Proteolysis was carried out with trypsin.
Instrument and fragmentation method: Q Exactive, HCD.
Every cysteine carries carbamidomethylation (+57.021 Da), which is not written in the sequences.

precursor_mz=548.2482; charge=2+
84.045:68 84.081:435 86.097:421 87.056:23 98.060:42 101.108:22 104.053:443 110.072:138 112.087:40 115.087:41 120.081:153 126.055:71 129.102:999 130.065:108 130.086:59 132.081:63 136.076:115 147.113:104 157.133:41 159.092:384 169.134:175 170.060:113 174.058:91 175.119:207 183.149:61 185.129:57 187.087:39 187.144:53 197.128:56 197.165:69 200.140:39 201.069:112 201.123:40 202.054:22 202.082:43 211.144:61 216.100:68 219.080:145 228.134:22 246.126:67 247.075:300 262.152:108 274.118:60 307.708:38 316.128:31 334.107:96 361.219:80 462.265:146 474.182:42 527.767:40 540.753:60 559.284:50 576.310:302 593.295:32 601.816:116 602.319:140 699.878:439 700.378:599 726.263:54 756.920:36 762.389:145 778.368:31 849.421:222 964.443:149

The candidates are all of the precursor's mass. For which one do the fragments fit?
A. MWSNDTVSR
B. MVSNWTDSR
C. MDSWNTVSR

C

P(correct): 99%
Peak annotations: 175.119 -> y1; 262.152 -> y2; 361.219 -> y3; 462.265 -> y4; 576.310 -> y5; 762.389 -> y6; 849.421 -> y7; 964.443 -> y8; 247.075 -> b2; 334.107 -> b3; 559.284 -> y5-17; 219.080 -> a2; 87.056 -> immonium N; 104.053 -> immonium M; 112.087 -> immonium R-17; 159.092 -> immonium W